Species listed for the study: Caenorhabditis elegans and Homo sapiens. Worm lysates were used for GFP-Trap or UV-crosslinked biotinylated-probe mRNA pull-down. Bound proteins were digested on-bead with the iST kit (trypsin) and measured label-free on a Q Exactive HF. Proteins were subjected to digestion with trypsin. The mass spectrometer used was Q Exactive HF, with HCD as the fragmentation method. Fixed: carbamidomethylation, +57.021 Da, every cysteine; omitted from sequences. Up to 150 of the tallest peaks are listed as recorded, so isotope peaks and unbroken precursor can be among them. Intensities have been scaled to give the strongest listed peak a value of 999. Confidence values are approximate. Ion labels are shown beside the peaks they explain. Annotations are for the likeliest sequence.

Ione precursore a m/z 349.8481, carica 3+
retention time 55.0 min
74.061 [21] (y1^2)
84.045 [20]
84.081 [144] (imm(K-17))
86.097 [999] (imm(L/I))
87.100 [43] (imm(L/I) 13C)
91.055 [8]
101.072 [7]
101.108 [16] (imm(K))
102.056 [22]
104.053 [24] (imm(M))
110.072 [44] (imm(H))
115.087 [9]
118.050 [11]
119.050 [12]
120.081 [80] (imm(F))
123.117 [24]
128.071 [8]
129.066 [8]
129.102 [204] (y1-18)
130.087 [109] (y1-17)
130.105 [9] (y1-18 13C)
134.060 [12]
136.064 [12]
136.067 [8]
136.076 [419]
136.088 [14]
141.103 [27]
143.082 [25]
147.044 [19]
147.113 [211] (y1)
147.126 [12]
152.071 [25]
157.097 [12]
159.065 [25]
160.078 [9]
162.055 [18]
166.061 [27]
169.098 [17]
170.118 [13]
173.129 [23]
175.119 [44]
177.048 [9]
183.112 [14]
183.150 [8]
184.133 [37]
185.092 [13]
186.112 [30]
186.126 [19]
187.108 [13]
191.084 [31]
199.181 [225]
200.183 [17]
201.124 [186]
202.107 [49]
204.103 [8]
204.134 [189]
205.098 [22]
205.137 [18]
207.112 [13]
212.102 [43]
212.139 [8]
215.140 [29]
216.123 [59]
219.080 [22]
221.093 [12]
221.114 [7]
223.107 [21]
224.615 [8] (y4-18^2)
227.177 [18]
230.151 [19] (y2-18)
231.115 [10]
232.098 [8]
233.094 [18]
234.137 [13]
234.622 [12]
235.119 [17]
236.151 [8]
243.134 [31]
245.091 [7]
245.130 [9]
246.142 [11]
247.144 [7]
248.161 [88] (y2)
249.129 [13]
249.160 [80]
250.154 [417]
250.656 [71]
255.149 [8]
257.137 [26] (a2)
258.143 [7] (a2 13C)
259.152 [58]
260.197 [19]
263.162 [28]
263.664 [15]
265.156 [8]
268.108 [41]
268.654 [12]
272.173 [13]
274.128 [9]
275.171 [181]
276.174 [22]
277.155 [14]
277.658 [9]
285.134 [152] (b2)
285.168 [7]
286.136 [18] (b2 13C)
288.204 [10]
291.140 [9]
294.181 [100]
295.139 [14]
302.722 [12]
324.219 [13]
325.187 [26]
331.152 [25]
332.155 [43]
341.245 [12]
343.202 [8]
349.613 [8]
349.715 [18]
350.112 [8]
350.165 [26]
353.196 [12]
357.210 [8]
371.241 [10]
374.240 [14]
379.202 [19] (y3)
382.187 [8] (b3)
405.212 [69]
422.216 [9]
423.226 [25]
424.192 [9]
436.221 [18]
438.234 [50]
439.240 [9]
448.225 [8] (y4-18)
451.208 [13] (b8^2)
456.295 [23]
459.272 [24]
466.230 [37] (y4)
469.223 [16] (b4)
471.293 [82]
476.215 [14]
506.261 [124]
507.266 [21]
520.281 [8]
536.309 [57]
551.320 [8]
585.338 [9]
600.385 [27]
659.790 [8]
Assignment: FHPSLSMTK
How sure: very likely, 95%
Other contenders: -
Elemental formula: C47H74N12O13S
Calculated mass: 1046.5219 Da
Error: +0.5 ppm
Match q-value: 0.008
Protein match: 26S rRNA (cytosine-C(5))-methyltransferase nsun-1 (nsun-1, Q9TYV5)
Stretches of unproven order: F1-H2